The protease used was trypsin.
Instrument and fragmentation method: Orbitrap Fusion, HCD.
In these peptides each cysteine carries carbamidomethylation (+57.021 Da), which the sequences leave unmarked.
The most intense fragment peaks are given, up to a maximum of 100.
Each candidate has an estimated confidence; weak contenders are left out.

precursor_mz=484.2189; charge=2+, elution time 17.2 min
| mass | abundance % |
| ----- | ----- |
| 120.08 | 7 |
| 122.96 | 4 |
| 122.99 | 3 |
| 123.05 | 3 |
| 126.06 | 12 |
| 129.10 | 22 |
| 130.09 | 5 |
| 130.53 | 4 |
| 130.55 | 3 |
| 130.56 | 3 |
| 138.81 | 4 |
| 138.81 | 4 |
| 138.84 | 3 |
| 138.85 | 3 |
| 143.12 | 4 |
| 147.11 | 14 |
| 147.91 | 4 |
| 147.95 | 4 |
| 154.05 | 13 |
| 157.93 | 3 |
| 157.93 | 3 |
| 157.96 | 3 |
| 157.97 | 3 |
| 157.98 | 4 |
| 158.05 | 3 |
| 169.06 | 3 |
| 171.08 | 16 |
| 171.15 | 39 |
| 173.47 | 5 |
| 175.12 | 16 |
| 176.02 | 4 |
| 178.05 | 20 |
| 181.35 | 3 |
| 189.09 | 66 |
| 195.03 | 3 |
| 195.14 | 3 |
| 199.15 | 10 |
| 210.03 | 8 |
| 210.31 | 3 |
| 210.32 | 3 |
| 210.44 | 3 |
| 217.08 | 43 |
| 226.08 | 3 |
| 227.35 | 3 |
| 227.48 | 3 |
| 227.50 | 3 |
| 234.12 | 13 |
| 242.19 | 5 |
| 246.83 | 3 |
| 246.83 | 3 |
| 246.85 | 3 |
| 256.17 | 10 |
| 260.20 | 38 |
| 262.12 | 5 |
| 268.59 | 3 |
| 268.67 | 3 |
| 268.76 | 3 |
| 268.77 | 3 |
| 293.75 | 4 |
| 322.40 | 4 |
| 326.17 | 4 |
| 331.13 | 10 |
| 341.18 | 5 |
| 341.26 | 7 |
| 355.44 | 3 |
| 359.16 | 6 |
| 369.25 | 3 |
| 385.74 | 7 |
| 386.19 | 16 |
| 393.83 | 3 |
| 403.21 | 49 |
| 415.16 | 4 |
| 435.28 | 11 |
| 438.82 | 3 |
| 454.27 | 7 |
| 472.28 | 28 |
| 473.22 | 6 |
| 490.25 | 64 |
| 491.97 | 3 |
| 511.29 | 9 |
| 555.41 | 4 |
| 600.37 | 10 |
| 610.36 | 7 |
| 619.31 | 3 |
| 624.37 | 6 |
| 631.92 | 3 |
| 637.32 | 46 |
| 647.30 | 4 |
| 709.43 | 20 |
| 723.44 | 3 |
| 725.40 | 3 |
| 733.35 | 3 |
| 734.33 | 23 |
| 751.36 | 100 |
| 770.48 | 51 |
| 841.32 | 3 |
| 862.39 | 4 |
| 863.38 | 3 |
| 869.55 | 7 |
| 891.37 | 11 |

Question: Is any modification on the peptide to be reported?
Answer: No modifications to list.

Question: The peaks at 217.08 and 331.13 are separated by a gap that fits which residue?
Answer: Peak-to-peak difference 114.05; matches asparagine (N), residue mass 114.04.

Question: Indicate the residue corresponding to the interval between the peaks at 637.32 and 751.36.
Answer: gap=114.04; residue=asparagine (N); residue mass=114.04

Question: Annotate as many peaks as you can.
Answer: 175.12 (y1), 403.21 (y3), 490.25 (y4), 637.32 (y5), 751.36 (y6), 217.08 (b2), 331.13 (b3), 386.19 (y3-NH3), 473.22 (y4-NH3), 619.31 (y5-H2O), 733.35 (y6-H2O), 734.33 (y6-NH3), 862.39 (y7-H2O), 863.38 (y7-NH3), 189.09 (a2), 234.12 (NF-CO internal), 262.12 (NF internal), 120.08 (F immonium)

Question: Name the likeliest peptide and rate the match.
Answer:
1. SENFSPMR | confident